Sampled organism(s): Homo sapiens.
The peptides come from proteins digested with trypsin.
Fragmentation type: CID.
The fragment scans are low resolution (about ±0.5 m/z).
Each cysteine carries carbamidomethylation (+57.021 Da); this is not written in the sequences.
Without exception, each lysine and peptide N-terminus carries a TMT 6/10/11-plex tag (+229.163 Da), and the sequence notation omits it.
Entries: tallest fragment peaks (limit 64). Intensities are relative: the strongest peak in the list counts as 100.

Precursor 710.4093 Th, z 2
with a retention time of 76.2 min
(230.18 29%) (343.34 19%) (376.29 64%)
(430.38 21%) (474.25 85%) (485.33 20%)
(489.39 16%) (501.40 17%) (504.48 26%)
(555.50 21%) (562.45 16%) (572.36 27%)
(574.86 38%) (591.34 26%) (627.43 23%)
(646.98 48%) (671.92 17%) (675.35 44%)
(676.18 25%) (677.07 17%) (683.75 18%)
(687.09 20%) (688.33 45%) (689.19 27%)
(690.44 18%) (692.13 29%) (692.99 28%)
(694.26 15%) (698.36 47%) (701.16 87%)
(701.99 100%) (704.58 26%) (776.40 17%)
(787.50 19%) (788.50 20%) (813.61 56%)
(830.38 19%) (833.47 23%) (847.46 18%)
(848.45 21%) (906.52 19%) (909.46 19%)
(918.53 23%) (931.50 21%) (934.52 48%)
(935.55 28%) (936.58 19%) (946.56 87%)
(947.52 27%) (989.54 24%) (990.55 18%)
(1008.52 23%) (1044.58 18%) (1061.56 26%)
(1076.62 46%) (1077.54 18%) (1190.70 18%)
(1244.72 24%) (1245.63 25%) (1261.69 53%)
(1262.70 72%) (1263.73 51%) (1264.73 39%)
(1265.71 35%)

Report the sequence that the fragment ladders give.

The neutral mass calculated from the precursor m/z 710.4093 and charge 2+ is 1418.804 Da.

y series read C-terminus first; origin at water plus a proton (19.018):
y1 376.29: +357.27 = K(+229.16)
y2 489.39: +113.10 = L/I
y4 704.58: +215.19 = a gap consistent with N + T, or Q + S
y5 833.47: +128.89 = E
y6 946.56: +113.09 = L/I
y7 1061.56: +115.00 = D
Interval from the last y ion to the full peptide (MH+): 358.25 = E with the terminal +229.16

b series (read from the N-terminus; start 1.007, a proton):
b2 474.25: +473.24 = a gap consistent with D + E, or F + P, or L/I + M, or M(+15.99) + P, after taking off the terminal +229.16
b 830.38: +356.13 = an unassigned stretch
b 931.50: +101.12 = T
b 1044.58: +113.08 = L/I
From the final b ion to the full peptide (MH+, water subtracted): 357.22 = K(+229.16)

Between the cleavages of b 830.38 and y 704.58, by the precursor mass: 114.14 = N

The matched peptide reads EDLENTLK and has a calculated mass of 1418.802 Da. Note that the steps do not separate L from I.

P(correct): 99%
Peak assignments:
* 376.29 = y(1) +K
* 489.39 = y(2) +L
* 704.58 = y(4) +NT
* 833.47 = y(5) +E
* 946.56 = y(6) +L
* 1061.56 = y(7) +D
* 474.25 = b(2) +ED
* 830.38 = b(5) +LEN
* 931.50 = b(6) +T
* 1044.58 = b(7) +L
* 572.36 = y(3)-H2O
* 698.36 = b(4)-H2O
* 701.16 = parent-H2O^2
* 947.52 = y(6) isotope